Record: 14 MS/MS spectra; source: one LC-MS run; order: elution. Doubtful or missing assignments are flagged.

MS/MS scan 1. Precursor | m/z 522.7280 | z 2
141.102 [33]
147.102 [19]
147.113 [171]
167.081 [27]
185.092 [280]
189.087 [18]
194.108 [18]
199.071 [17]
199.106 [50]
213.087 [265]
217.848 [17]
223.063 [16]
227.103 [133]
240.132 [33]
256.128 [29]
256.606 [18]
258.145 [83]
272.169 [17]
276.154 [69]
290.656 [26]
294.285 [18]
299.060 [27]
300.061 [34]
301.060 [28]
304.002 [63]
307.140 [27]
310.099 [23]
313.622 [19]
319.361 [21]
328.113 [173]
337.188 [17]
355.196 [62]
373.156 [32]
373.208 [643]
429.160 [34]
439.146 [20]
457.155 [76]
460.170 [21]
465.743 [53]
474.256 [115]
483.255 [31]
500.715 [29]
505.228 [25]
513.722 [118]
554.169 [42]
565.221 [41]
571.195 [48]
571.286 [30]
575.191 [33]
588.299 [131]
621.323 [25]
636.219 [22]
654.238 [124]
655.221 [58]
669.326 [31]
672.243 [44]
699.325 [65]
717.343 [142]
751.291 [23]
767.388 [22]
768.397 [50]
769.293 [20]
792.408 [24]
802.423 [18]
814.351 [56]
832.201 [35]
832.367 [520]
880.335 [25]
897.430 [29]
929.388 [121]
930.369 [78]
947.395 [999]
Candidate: PDDENTPEK
Estimated probability: 99%
Explained peaks: 147.113 = y1, 185.092 = a2, 199.106 = int TP, 213.087 = b2, 227.103 = int PE, 258.145 = y2-H2O, 276.154 = y2, 310.099 = b3-H2O, 328.113 = b3, 355.196 = y3-H2O, 373.208 = y3, 429.160 = a4, 439.146 = b4-H2O, 457.155 = b4, 460.170 = int DENT, 474.256 = y4, 513.722 = precursor-H2O++, 554.169 = b5-NH3, 571.195 = b5, 588.299 = y5, 654.238 = b6-H2O, 655.221 = b6-NH3, 672.243 = b6, 699.325 = y6-H2O, 717.343 = y6, 751.291 = b7-H2O, 769.293 = b7, 814.351 = y7-H2O, 832.367 = y7, 880.335 = b8-H2O, 929.388 = y8-H2O, 930.369 = y8-NH3, 947.395 = y8

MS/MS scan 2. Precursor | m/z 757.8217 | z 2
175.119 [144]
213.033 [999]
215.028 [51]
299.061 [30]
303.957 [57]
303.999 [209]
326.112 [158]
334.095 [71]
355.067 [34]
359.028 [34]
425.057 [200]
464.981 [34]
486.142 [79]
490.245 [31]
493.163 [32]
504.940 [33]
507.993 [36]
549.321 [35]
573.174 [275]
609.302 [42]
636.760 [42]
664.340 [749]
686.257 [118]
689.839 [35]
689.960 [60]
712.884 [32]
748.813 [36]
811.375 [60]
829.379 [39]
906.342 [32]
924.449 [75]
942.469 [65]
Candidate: ELAGHTGYLSC[Carbamidomethyl]C[Trioxidation]R
Estimated probability: 90%
Explained peaks: 175.119 = y1, 326.112 = y2, 486.142 = y3, 490.245 = b5-H2O, 573.174 = y4, 609.302 = b6, 636.760 = y11++, 686.257 = y5, 748.813 = precursor-H2O++, 811.375 = b8-H2O, 829.379 = b8, 906.342 = y7, 924.449 = b9-H2O, 942.469 = b9

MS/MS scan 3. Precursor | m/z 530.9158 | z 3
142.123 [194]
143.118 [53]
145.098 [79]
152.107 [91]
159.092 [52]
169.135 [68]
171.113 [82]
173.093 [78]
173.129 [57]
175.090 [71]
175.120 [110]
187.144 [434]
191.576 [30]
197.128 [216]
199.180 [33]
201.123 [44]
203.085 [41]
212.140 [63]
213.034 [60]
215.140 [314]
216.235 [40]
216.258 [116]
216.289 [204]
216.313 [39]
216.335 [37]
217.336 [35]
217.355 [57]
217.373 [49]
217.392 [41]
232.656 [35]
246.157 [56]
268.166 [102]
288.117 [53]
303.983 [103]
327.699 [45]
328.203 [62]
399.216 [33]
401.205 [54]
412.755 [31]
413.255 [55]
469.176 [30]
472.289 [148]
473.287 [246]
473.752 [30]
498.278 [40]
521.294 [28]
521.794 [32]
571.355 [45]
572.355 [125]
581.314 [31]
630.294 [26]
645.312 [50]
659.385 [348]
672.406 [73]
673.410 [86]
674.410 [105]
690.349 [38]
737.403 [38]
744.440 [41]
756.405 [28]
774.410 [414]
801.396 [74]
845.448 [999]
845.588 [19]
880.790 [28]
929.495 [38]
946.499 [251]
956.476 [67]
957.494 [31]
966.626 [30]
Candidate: MAQTNGWGVM[Oxidation]VSHR selected as M+1
Estimated probability: 75%
Explained peaks: 159.092 = W immonium, 175.090 = a2, 175.120 = y1, 203.085 = b2, 399.216 = y3, 401.205 = y7++, 498.278 = y4, 581.314 = y5-CH4SO, 630.294 = y11++, 645.312 = y5, 737.403 = y7-CH4SO, 801.396 = y7

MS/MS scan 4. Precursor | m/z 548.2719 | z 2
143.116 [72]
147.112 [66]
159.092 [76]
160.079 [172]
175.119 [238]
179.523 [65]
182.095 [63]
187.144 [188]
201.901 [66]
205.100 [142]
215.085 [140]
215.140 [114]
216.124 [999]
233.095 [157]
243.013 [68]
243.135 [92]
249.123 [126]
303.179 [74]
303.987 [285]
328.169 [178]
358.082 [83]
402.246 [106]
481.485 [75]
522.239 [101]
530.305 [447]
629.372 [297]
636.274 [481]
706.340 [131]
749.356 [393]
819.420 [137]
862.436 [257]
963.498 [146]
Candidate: MTLLNTMDR selected as M+1
Estimated probability: 99%
Explained peaks: 175.119 = y1, 205.100 = a2, 215.085 = b2-H2O, 233.095 = b2, 328.169 = b3-H2O, 522.239 = y4, 636.274 = y5, 749.356 = y6, 862.436 = y7, 963.498 = y8

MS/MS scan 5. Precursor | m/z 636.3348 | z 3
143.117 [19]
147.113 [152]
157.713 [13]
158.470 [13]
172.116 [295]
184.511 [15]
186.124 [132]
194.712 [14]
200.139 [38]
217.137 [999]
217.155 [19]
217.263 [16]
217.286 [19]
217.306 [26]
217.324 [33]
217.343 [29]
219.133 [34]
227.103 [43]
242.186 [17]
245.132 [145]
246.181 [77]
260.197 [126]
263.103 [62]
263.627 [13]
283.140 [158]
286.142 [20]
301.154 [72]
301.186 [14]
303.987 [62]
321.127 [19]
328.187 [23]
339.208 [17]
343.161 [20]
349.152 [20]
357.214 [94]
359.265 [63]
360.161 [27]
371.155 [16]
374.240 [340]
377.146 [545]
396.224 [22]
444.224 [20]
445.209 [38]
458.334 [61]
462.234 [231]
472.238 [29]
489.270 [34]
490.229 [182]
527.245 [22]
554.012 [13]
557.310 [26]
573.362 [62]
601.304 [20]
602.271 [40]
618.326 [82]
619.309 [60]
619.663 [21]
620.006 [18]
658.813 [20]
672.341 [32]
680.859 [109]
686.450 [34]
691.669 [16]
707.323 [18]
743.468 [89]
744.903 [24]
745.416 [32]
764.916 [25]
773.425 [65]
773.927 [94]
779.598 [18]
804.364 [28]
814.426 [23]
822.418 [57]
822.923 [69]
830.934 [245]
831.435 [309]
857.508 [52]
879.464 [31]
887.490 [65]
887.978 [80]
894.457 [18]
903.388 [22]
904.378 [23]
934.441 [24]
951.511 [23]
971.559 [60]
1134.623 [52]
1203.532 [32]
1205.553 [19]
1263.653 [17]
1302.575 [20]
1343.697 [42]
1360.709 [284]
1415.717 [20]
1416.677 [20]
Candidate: MIDGKPEYNNGLDVLVK selected as M+2
Estimated probability: 99%
Explained peaks: 147.113 = y1, 186.124 = int GK, 217.137 = a2, 227.103 = int PE, 245.132 = b2, 246.181 = y2, 286.142 = int IDG, 301.154 = int DGK, 328.187 = int LDV, 359.265 = y3, 360.161 = b3, 458.334 = y4, 573.362 = y5, 672.341 = y12-NH3++, 680.859 = y12++, 686.450 = y6, 743.468 = y7, 744.903 = y13++, 764.916 = y14-NH3++, 773.425 = y14++, 773.927 = y14++ 13C, 822.418 = y15-NH3++, 822.923 = y15-NH3++ 13C, 830.934 = y15++, 831.435 = y15++ 13C, 857.508 = y8, 887.490 = y16++, 934.441 = b8, 971.559 = y9, 1134.623 = y10, 1263.653 = y11, 1343.697 = y12-NH3, 1360.709 = y12

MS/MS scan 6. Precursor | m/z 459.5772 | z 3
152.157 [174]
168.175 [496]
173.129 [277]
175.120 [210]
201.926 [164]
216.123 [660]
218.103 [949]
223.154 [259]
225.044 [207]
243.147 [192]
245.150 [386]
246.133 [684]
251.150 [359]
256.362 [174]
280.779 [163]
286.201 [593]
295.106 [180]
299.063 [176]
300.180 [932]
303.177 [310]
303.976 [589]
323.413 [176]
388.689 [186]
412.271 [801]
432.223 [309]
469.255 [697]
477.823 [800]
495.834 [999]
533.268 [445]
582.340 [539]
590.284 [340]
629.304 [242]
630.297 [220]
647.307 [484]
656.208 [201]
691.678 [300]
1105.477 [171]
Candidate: HIFAIFNTEQR selected as M+1
Estimated probability: 50%
Not ruled out: HIFALFNTEQR selected as M+1 (confidence 50%)
Explained peaks for the leading candidate: 175.120 = y1, 223.154 = a2, 251.150 = b2, 303.177 = y2, 388.689 = y6-H2O++, 432.223 = y3, 469.255 = b4, 533.268 = y4, 582.340 = b5, 629.304 = y5-H2O, 647.307 = y5

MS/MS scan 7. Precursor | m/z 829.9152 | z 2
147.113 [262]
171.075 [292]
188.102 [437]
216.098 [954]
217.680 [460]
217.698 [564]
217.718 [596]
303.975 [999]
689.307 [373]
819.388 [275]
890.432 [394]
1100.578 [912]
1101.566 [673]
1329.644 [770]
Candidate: NTINDPLAQADWATK selected as M+1
Estimated probability: 90%
Explained peaks: 147.113 = y1, 188.102 = a2, 216.098 = b2, 819.388 = y7, 890.432 = y8, 1100.578 = y10, 1329.644 = y12

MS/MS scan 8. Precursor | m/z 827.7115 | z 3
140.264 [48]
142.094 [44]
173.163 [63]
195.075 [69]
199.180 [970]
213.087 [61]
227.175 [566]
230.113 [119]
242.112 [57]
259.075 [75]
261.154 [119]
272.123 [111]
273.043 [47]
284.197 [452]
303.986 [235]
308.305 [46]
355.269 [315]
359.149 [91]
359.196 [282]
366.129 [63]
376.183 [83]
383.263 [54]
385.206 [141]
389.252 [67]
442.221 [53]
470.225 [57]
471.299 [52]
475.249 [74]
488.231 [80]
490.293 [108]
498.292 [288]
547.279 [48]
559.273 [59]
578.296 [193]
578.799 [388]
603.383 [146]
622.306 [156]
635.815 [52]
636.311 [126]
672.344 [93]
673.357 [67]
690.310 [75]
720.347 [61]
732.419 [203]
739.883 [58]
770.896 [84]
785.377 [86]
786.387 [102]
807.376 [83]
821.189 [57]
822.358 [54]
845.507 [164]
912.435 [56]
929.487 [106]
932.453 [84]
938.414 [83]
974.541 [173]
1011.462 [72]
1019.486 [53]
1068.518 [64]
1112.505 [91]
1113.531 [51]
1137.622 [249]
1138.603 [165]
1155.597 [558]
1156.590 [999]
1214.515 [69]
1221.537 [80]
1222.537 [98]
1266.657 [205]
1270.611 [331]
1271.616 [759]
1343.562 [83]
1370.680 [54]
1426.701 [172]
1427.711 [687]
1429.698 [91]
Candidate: EM[Oxidation]ILHPYETQSDSFYFVDNK selected as M+2
Estimated probability: 90%
Explained peaks: 213.087 = b2-CH4SO, 259.075 = b2-H2O, 261.154 = y2, 359.149 = y3-NH3, 376.183 = y3, 475.249 = y4, 622.306 = b5-H2O, 785.377 = y6, 786.387 = y6 13C, 932.453 = y7, 1011.462 = b8-H2O, 1019.486 = y8, 1112.505 = b9-H2O, 1221.537 = y10, 1222.537 = y10 13C

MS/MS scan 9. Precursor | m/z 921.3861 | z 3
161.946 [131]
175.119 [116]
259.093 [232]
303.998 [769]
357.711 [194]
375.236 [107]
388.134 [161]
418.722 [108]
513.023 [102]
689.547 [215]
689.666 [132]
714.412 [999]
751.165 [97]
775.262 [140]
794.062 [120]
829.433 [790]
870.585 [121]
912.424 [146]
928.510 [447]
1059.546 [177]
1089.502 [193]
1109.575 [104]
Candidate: GEPEEEEEEEEEEEMVDPLETVR
Estimated probability: 90%
Explained peaks: 175.119 = y1, 259.093 = int EE, 357.711 = y6++, 375.236 = y3, 388.134 = int EEE, 714.412 = y6, 829.433 = y7, 928.510 = y8, 1059.546 = y9

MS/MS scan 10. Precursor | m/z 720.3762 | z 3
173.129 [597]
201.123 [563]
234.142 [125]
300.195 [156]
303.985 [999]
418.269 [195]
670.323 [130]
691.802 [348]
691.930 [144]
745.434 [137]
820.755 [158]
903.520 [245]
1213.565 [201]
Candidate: TVVTQFVSSM[Oxidation]SASADVLALSK selected as M+2
Estimated probability: 90%
Explained peaks: 173.129 = a2, 201.123 = b2, 234.142 = y2, 300.195 = b3, 418.269 = y4, 745.434 = y7, 903.520 = y9

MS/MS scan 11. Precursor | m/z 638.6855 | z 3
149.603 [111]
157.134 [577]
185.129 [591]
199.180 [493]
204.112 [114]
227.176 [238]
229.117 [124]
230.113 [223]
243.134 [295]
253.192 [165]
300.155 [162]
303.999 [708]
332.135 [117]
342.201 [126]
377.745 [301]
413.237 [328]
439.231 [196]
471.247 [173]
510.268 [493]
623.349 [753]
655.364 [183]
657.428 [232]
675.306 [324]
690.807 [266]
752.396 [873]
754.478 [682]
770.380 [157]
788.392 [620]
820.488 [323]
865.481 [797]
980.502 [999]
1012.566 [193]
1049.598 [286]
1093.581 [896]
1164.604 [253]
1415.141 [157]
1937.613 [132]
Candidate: HPDEPVLLEEPAIAALAK selected as M+1
Estimated probability: 90%
Explained peaks: 332.135 = b3-H2O, 377.745 = y8++, 657.428 = y7, 675.306 = b6, 754.478 = y8, 770.380 = b7-H2O, 788.392 = b7, 1012.566 = y10

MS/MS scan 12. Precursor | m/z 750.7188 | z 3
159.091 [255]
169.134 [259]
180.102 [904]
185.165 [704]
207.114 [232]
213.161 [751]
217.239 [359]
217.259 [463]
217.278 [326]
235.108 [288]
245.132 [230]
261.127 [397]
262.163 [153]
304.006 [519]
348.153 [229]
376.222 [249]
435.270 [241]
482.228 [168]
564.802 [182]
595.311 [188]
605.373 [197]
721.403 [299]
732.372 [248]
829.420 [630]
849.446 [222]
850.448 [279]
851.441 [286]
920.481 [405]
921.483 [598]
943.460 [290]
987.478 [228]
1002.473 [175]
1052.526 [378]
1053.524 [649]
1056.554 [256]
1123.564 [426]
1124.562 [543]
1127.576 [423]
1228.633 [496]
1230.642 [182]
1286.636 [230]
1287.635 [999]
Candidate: LM[Oxidation]SESLMLVTALNPHIGYDK selected as M+2
Estimated probability: 60%
Not ruled out: LMSESLM[Oxidation]LVTALNPHIGYDK selected as M+2 (confidence 35%)
Explained peaks for the leading candidate: 261.127 = b2, 348.153 = b3, 482.228 = y4, 595.311 = y5, 732.372 = y6, 829.420 = y7, 943.460 = y8, 1056.554 = y9, 1127.576 = y10, 1228.633 = y11

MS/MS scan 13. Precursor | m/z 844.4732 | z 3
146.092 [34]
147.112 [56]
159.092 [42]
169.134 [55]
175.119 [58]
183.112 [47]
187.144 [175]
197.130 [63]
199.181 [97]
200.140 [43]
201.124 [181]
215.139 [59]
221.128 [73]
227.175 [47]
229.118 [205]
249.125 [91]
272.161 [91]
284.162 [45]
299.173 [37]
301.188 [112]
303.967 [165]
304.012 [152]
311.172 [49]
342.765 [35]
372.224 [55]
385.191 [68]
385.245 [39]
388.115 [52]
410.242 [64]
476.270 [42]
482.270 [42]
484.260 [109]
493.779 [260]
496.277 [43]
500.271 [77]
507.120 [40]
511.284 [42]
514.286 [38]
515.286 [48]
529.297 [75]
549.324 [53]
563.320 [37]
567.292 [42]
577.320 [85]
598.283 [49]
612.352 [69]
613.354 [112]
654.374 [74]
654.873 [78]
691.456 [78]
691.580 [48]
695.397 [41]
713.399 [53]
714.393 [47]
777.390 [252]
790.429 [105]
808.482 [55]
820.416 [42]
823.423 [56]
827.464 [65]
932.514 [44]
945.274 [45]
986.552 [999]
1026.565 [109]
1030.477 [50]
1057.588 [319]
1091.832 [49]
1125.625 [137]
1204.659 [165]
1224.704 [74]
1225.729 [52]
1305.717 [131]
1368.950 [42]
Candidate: VETGLLKPGMVVTFAPVNVTTEVK selected as M+2
Estimated probability: 99%
Explained peaks: 147.112 = y1, 169.134 = int PV-CO, 197.130 = int PV, 199.181 = int LL-CO, 201.124 = a2, 221.128 = int TF-CO, 227.175 = int LL, 229.118 = b2, 249.125 = int TF, 272.161 = int TGL, 311.172 = int PVN, 385.191 = int PGMV, 385.245 = int TGLL, 410.242 = int PVNV, 476.270 = y4, 484.260 = int PGMVV, 493.779 = y9++, 500.271 = b5, 511.284 = int PVNVT, 529.297 = y10++, 563.320 = b11++, 577.320 = y5, 613.354 = b6, 654.374 = b13-H2O++, 654.873 = b13-H2O++ 13C, 790.429 = y7, 986.552 = y9, 1026.565 = b10, 1057.588 = y10, 1125.625 = b11, 1204.659 = y11, 1224.704 = b12

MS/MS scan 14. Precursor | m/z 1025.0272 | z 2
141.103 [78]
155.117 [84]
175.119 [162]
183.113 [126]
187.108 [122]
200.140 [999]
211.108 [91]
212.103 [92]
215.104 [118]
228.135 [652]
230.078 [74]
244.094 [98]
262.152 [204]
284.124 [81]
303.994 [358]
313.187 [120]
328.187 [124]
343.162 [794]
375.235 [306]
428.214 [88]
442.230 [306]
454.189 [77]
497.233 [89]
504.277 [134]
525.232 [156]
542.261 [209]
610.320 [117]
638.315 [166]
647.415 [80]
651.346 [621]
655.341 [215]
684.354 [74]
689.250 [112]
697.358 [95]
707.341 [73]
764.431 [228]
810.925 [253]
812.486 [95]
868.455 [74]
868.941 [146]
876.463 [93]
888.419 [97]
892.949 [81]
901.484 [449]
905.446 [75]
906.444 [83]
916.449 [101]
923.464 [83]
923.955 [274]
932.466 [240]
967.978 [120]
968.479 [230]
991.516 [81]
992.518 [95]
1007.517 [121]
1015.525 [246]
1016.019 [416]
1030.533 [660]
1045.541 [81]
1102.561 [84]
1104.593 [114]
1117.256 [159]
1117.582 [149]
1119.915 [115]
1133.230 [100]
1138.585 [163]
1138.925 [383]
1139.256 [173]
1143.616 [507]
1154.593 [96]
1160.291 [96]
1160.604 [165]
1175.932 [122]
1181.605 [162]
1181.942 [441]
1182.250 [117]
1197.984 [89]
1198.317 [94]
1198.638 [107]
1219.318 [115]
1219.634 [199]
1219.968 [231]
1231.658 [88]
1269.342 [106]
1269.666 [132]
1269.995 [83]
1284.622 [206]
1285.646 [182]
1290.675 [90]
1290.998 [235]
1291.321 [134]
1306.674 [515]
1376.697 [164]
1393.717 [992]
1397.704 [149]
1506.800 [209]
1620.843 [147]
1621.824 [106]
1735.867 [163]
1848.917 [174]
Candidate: LAQDNLSYIEHIFEISR selected as M+1
Estimated probability: 99%
Explained peaks: 175.119 = y1, 200.140 = int NL-CO, 228.135 = int NL, 230.078 = int DN, 244.094 = int QD, 262.152 = y2, 313.187 = b3, 343.162 = int DNL, 375.235 = y3, 428.214 = b4, 504.277 = y4, 525.232 = b5-NH3, 542.261 = b5, 638.315 = b6-NH3, 651.346 = y5, 655.341 = b6, 697.358 = y11++, 764.431 = y6, 810.925 = y13++, 888.419 = b8-NH3, 901.484 = y7, 905.446 = b8, 906.444 = b8 13C, 923.464 = y15-H2O++, 923.955 = y15-NH3++, 932.466 = y15++, 967.978 = y16++, 968.479 = y16++ 13C, 1015.525 = precursor-H2O++, 1016.019 = precursor-NH3++, 1030.533 = y8, 1143.616 = y9, 1284.622 = b11, 1306.674 = y10, 1376.697 = y11-NH3, 1393.717 = y11, 1397.704 = b12, 1506.800 = y12, 1620.843 = y13, 1735.867 = y14

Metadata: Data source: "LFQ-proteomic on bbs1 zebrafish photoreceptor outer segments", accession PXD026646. Sample organism: Danio rerio. Study of the role of Bbs1/BBSome in zebrafish photoreceptor outer segment protein composition. Outer segments were mechanically isolated and sucrose-gradient enriched from adult (5 month) zygotic bbs1 mutants and wild-type sibling controls (4 pooled samples each) and analysed by label-free quantitative proteomics. The protein sample was treated with trypsin for digestion. Acquisition: HCD on Q Exactive HF.